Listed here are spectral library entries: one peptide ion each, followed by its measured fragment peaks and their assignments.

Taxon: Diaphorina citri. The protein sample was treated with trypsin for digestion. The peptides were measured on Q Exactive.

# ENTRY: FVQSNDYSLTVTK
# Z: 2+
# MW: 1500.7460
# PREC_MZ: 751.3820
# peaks
110.071 / 102
120.081 / 999 [imm F]
129.102 / 278 [y1-18]
130.086 / 96 [y1-17]
136.075 / 208 [imm Y]
145.974 / 46
147.113 / 170 [y1]
171.076 / 54
173.128 / 65
175.118 / 76
199.071 / 74
200.140 / 52 [int VQ-28]
216.098 / 95 [int QS]
219.149 / 859 [a2]
228.134 / 141 [int VQ]
230.149 / 54 [y2-18]
244.133 / 44
247.143 / 324 [b2]
248.161 / 297 [y2]
287.266 / 51
294.179 / 51
348.233 / 61
375.203 / 85 [b3]
428.141 / 136
448.276 / 227 [y4]
619.309 / 79 [y11-18^2+]
619.809 / 84 [y11-18^2+ isotope]
641.776 / 51
648.391 / 184 [y6]
774.035 / 52
811.453 / 166 [y7]
926.480 / 71 [y8]
959.755 / 64
1040.529 / 96 [y9]
1041.519 / 135
1127.553 / 308 [y10]
1238.602 / 90
1239.580 / 59
1255.603 / 117 [y11]
1491.714 / 61
Probability correct: 99%

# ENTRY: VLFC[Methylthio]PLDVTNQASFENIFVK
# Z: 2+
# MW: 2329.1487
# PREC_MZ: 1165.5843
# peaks
164.468 / 72
167.526 / 101
169.096 / 95
173.537 / 72
183.150 / 237 [int PL-28]
185.165 / 389 [a2]
201.123 / 108 [int VT]
204.087 / 185
211.144 / 166 [int PL]
213.159 / 999 [b2]
213.175 / 82
217.134 / 97
245.132 / 96
246.180 / 152 [y2]
261.160 / 193 [int LF]
269.077 / 129
284.197 / 223
298.432 / 89
303.117 / 98
307.245 / 110
315.206 / 188
326.170 / 644 [int PLD]
360.228 / 704 [b3]
393.249 / 493 [y3]
397.241 / 130
420.337 / 149
425.238 / 343 [int PLDV]
475.163 / 362
506.338 / 153 [y4]
536.186 / 168
620.375 / 343 [y5]
622.240 / 149
693.063 / 138
742.362 / 152
749.415 / 184 [y6]
902.465 / 189 [y16-18^2+]
911.474 / 392 [y16^2+]
983.521 / 249 [y8]
1054.554 / 460 [y9]
1182.611 / 217 [y10]
1296.645 / 456 [y11]
1397.715 / 997 [y12]
1430.723 / 171
1496.786 / 212 [y13]
1497.764 / 228
1611.804 / 326 [y14]
1821.934 / 800 [y16]
1822.410 / 158
1833.848 / 156
Probability correct: 99%